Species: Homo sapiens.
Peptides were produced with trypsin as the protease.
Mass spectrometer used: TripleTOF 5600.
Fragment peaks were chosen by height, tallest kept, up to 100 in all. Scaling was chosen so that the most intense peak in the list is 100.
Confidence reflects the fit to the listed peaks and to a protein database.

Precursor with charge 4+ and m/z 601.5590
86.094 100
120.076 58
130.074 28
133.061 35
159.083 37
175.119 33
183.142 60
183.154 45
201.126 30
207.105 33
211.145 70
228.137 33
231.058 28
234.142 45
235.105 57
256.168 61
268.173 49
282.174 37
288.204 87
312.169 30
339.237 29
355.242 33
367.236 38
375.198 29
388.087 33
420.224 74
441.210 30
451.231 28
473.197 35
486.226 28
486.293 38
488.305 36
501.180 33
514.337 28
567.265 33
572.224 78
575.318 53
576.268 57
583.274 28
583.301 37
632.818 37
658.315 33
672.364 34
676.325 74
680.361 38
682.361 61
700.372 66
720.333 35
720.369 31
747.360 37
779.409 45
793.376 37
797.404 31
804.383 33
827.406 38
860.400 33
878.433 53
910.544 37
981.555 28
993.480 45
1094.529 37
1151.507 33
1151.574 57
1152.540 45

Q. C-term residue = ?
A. The residue is lysine (K).

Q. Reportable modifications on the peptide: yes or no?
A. No reportable modification.

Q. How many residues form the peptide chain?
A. 23 residues long.

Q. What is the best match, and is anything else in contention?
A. GPLVFGEPIAASLGTDGTHYWSK
Confidence: 0.99
Runners-up: -

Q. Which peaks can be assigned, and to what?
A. 86.094 imm. L/I | 234.142 y(2)+ | 256.168 internal IAA | 367.236 b(4)+ | 420.224 y(3)+ | 567.265 y(10)-H2O++ | 576.268 y(10)++ | 583.301 y(4)+ | 632.818 y(11)++ | 676.325 y(12)++ | 682.361 b(7)-H2O+ | 700.372 b(7)+ | 720.333 y(5)+ | 747.360 y(14)++ | 779.409 b(8)-H2O+ | 797.404 b(8)+ | 804.383 y(6)-NH3+ | 860.400 y(7)-H2O+ | 878.433 y(7)+ | 981.555 b(10)+ | 1151.507 y(10)+

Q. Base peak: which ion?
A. It is imm. L/I at m/z 86.094: the immonium ion of leucine or isoleucine.

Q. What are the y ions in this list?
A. y2, y3, y4, y5, y7, y10, y11, y12 and y14.